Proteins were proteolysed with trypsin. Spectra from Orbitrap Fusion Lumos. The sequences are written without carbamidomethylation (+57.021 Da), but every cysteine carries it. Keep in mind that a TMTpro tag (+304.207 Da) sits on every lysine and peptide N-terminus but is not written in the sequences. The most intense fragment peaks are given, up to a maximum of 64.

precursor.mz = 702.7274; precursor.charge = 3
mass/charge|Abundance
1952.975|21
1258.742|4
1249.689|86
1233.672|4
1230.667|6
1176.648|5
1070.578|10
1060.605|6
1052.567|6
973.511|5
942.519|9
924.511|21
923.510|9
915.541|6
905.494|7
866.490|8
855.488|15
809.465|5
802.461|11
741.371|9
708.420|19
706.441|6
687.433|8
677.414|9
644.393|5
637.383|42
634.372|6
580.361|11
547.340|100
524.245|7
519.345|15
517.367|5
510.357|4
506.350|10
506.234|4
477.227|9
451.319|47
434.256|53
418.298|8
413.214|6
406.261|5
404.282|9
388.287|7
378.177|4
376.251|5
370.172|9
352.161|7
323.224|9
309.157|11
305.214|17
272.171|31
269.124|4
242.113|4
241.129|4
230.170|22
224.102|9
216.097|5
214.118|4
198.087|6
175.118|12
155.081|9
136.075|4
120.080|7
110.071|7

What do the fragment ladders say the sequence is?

Precursor m/z 702.7274 at 3+ works out to 2105.160 Da neutral mass.

y series read C-terminus first; origin at water plus a proton (19.018):
y1 451.319: +432.301 = K(+304.21)
y2 580.361: +129.042 = E
y3 637.383: +57.022 = G
y4 708.420: +71.037 = A
y5 809.465: +101.045 = T
y6 866.490: +57.025 = G
y7 923.510: +57.020 = G
From the last y ion to the whole peptide (MH+): 1182.66 = an open gap

Reading the b ions from the N-terminus, with a proton (1.007) as the start:
b1 434.256: +433.249 = E with the terminal +304.21
b2 547.340: +113.084 = L/I
b3 644.393: +97.053 = P
b? 855.488: +211.095 = possibly N + P
b? 942.519: +87.031 = S
b? 1070.578: +128.059 = Q

b 1070.578 plus y 923.510 differs from the neutral mass plus two protons by 113.09 = L/I

So far the sequence reads ELP<gap 211.095>SQLGGTAGEK, with masses in place of the unread parts. I and L are not distinguished.

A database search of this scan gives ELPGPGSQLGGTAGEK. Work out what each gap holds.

- GPG: calculated 211.096, observed 211.095
Its calculated mass is 2105.161 Da, and the precursor gives 2105.160.

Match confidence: near certain, 99%
Interpreted peaks: y1 451.319, y2 580.361, y3 637.383, y4 708.420, y5 809.465, y6 866.490, y7 923.510, b1 434.256, b2 547.340, b3 644.393, b6 855.488, b7 942.519, b8 1070.578, y7-H2O 905.494, y10-H2O 1233.672, b7-H2O 924.511, b8-H2O 1052.567, a1 406.261, a2 519.345, internal PG 155.081, internal SQ-H2O 198.087, internal SQ 216.097, internal PGS-H2O 224.102, internal PGS 242.113, internal PGPG 309.157, internal PGSQ 370.172, internal PGPGSQ 524.245, tag ion 305.214